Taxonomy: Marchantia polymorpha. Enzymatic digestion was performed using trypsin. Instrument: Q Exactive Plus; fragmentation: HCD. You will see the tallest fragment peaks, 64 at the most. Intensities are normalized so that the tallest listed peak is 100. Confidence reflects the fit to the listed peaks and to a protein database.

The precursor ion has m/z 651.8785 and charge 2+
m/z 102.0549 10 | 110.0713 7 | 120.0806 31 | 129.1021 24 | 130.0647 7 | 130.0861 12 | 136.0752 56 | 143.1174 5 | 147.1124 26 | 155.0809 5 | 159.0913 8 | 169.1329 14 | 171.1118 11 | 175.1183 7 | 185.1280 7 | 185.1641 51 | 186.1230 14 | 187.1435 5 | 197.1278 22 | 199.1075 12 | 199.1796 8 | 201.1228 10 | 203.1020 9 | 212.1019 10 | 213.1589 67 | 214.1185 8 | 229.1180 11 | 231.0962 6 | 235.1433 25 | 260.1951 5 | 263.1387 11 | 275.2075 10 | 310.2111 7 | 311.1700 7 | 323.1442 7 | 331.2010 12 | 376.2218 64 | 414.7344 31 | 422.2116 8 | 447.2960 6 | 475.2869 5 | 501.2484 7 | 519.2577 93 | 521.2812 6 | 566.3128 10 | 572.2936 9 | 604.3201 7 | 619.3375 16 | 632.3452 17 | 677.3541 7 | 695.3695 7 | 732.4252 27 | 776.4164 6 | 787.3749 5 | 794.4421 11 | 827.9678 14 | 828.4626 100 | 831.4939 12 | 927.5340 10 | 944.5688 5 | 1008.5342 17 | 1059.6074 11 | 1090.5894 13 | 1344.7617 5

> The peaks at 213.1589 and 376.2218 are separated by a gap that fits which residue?
The gap is 163.0629, which matches tyrosine (Y), residue mass 163.0633.

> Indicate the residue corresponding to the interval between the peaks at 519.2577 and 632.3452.
The observed gap, 113.0875, agrees with the residue mass of leucine or isoleucine (L/I), 113.0841.

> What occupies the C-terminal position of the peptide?
Lysine [K].

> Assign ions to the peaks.
147.11 (y1 +K) | 519.26 (y5) | 632.35 (y6 +I) | 828.46 (y8 +PV) | 414.73 (y8(2+)) | 927.53 (y9 +V) | 1090.59 (y10 +Y) | 213.16 (b2 +LV) | 376.22 (b3 +Y) | 475.29 (b4 +V) | 129.10 (y1-18) | 130.09 (y1-17) | 501.25 (y5-18) | 185.16 (a2) | 447.30 (a4) | 155.08 (internal PG) | 235.14 (internal VY-28) | 263.14 (internal VY) | 310.21 (internal PVI) | 136.08 (immonium Y)

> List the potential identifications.
1) LVYVPVIPGMSK [99%]
Likely interfering peptide: VPTPNVSVVDLVINTEKK (3+), giving 197.13 (b2) | 275.21 (y2) | 619.34 (y5) | 695.37 (b7) | 732.43 (y6) | 794.44 (b8) | 831.49 (y7) | 944.57 (y8) | 1008.53 (b10) | 1059.61 (y9) | 1344.76 (y12)